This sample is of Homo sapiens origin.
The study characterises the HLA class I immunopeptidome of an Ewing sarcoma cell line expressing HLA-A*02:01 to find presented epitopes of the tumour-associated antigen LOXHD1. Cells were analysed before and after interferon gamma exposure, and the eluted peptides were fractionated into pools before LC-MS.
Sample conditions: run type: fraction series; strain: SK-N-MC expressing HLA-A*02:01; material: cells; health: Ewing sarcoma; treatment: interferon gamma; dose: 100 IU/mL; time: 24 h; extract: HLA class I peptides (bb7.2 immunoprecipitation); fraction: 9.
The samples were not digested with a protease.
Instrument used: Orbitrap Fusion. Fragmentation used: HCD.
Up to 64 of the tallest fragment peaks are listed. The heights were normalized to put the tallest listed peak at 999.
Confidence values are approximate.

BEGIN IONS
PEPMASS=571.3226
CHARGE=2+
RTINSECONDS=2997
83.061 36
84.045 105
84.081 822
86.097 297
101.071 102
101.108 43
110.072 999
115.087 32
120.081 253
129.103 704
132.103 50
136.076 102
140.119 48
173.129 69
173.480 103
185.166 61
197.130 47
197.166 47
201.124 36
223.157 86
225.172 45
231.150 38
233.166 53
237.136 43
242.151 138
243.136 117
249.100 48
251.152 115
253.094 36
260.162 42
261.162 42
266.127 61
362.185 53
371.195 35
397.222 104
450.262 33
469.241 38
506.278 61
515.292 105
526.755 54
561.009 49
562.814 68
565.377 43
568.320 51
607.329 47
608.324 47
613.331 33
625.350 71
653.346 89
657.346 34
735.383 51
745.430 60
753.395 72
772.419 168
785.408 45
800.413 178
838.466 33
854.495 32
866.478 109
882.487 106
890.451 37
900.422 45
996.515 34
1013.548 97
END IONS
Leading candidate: KFLEQVHQL [near certain, 99%]
Molecular formula: C53H84N14O14
Calculated mass: 1140.6291 Da
Precursor error: +1.3 ppm
Intensity explained: 55%
Bond coverage: 6 of 8
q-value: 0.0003
Protein: Signal transducer and activator of transcription 1-alpha/beta (STAT1, P42224)
Taxon: Homo sapiens
Order taken from the database: E4-V6
Annotation: 110.072 immonium H, 84.081 immonium K-NH3, 86.097 immonium L/I, 120.081 immonium F, 242.151 y2-H2O, 243.136 y2-NH3, 866.478 y7, 882.487 b7, 84.045 immonium E-H2O, 397.222 y3, 101.071 immonium Q, 1013.548 y8, 753.395 y6, 562.814 p-NH3++, 745.430 b6, 735.383 y6-H2O, 132.103 y1, 607.329 y5-NH3, 101.108 a1, 260.162 y2, 371.195 LEQ internal, 996.515 y8-NH3, 854.495 a7